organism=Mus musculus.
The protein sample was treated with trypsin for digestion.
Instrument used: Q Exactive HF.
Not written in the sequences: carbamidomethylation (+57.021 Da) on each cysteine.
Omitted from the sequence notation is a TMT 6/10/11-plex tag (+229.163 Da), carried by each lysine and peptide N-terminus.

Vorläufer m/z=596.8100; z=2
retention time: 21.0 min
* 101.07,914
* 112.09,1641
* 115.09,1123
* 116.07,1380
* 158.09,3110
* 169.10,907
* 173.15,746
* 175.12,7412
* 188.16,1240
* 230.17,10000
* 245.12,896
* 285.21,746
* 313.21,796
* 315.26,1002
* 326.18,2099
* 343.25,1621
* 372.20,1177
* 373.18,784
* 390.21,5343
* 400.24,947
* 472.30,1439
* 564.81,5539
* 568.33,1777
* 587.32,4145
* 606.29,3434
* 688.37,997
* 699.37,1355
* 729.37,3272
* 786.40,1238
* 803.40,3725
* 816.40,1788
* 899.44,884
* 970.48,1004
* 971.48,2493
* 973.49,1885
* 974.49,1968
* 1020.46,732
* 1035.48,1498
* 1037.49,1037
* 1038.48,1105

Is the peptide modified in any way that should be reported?
No, there is none to report.

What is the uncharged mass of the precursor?
It comes to 1191.605 Da, via (m/z − 1.00728) × 2.

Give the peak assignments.
175.12,y1 +R
390.21,y3 +QS
606.29,y5 +TD
343.25,b1 +L
472.30,b2 +E
587.32,b3 +D
688.37,b4 +T
803.40,b5 +D
158.09,y1-NH3
245.12,y2-NH3
372.20,y3-H2O
373.18,y3-NH3
315.26,a1
101.07,Imm-Q
112.09,Imm-R-NH3
230.17,cleaved tag

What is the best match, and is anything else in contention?
  LEDTDQSR, high, 90%

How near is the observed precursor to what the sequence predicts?
The calculated m/z is 596.8040, so the error is +10.1 ppm.